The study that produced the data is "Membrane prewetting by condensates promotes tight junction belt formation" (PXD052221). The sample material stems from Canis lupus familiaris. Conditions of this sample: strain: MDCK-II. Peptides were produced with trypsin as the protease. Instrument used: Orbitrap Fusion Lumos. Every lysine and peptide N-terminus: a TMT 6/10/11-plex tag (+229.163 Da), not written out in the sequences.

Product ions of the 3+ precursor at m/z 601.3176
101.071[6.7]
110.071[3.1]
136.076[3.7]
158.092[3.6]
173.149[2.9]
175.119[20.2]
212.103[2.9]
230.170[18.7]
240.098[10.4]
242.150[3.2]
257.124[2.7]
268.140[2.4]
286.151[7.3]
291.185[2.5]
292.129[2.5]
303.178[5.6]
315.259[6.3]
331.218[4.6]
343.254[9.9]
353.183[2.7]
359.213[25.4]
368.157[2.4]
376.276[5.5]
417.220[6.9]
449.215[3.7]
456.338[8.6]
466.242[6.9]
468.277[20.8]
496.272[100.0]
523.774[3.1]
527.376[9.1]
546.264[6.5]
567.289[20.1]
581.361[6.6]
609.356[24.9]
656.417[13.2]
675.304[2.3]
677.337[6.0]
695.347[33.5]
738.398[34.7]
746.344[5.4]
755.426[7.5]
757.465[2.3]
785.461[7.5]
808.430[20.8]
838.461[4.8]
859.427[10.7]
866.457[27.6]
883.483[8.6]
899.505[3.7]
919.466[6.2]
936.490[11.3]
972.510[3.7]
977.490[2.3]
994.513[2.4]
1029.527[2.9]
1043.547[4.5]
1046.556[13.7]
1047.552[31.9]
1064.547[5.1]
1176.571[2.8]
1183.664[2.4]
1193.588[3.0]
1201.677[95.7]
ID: EHIEQQIQTYQR
Est. probability: 99%
Modifications: only the fixed ones; Molecular formula: C75[13C]4H125N22[15N]O25; Theoretical neutral mass: 1800.9322 Da; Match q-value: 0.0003; Precursor neutral mass: 1800.931 Da
Explained peaks:
101.071[6.7] (immonium Q)
110.071[3.1] (immonium H)
136.076[3.7] (immonium Y)
158.092[3.6] (y1-NH3)
173.149[2.9] (none)
175.119[20.2] (y1)
212.103[2.9] (none)
230.170[18.7] (cleaved tag)
240.098[10.4] (none)
242.150[3.2] (internal QI)
257.124[2.7] (internal QQ)
268.140[2.4] (none)
286.151[7.3] (y2-NH3)
291.185[2.5] (none)
292.129[2.5] (internal YQ)
303.178[5.6] (y2)
315.259[6.3] (none)
331.218[4.6] (a1)
343.254[9.9] (none)
353.183[2.7] (none)
359.213[25.4] (b1)
368.157[2.4] (none)
376.276[5.5] (none)
417.220[6.9] (none)
449.215[3.7] (y3-NH3)
456.338[8.6] (none)
466.242[6.9] (y3)
468.277[20.8] (a2)
496.272[100.0] (b2)
523.774[3.1] (y8-H2O^2)
527.376[9.1] (none)
546.264[6.5] (none)
567.289[20.1] (y4)
581.361[6.6] (a3)
609.356[24.9] (b3)
656.417[13.2] (none)
675.304[2.3] (none)
677.337[6.0] (y5-H2O)
695.347[33.5] (y5)
738.398[34.7] (b4)
746.344[5.4] (none)
755.426[7.5] (none)
757.465[2.3] (none)
785.461[7.5] (none)
808.430[20.8] (y6)
838.461[4.8] (a5)
859.427[10.7] (none)
866.457[27.6] (b5)
883.483[8.6] (none)
899.505[3.7] (none)
919.466[6.2] (y7-NH3)
936.490[11.3] (y7)
972.510[3.7] (none)
977.490[2.3] (b6-NH3)
994.513[2.4] (b6)
1029.527[2.9] (none)
1043.547[4.5] (none)
1046.556[13.7] (none)
1047.552[31.9] (none)
1064.547[5.1] (y8)
1176.571[2.8] (y9-NH3)
1183.664[2.4] (none)
1193.588[3.0] (y9)
1201.677[95.7] (none)